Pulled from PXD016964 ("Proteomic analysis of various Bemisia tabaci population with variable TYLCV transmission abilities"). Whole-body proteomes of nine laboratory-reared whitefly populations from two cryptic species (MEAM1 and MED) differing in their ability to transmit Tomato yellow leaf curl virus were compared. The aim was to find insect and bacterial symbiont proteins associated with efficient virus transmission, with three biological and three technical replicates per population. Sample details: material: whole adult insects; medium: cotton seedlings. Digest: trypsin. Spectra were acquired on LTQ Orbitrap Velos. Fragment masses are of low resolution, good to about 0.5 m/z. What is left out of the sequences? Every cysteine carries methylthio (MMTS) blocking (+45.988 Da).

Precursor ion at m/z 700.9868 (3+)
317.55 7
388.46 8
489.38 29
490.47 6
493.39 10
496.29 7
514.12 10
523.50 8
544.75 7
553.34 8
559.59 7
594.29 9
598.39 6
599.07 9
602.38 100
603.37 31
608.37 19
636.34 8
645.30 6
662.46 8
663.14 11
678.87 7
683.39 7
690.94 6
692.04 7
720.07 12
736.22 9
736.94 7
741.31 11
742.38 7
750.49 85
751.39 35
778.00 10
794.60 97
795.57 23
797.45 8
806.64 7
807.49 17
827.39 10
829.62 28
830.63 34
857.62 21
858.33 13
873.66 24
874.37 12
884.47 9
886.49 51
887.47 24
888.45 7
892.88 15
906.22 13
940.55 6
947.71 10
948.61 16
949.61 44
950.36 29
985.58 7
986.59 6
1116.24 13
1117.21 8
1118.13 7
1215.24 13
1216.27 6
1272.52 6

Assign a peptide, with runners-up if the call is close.
1. GCCSACDKPIVGQVITALGK	0.99

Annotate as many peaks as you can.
{"489.38": "y5", "490.47": "y5 isotope", "493.39": "y10++", "514.12": "b5", "598.39": "y12++", "602.38": "y6", "603.37": "y6 isotope", "608.37": "b11++", "662.46": "y13++", "663.14": "b6", "683.39": "y7-H2O", "720.07": "y14++", "741.31": "b14-H2O++", "750.49": "b14++", "778.00": "b7", "794.60": "y15++", "829.62": "y8", "857.62": "b16++", "873.66": "y17++", "886.49": "y9", "887.47": "y9 isotope", "892.88": "b17++", "906.22": "b8", "940.55": "b18-H2O++", "949.61": "b18++", "985.58": "y10", "1116.24": "b10", "1117.21": "b10 isotope", "1215.24": "b11", "1216.27": "b11 isotope", "1272.52": "b12"}

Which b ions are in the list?
b5, b6, b7, b8, b10, b11, b12, b14, b16, b17 and b18.

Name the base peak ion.
At m/z 602.38: y6, corresponding to the last 6 residues (ITALGK), charge 1+.

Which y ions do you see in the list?
y5, y6, y8, y9, y10, y12, y13, y14, y15 and y17.

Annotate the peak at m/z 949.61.
The identity of the m/z 949.61 peak is b18++: the first 18 residues (GCCSACDKPIVGQVITAL), charge 2+.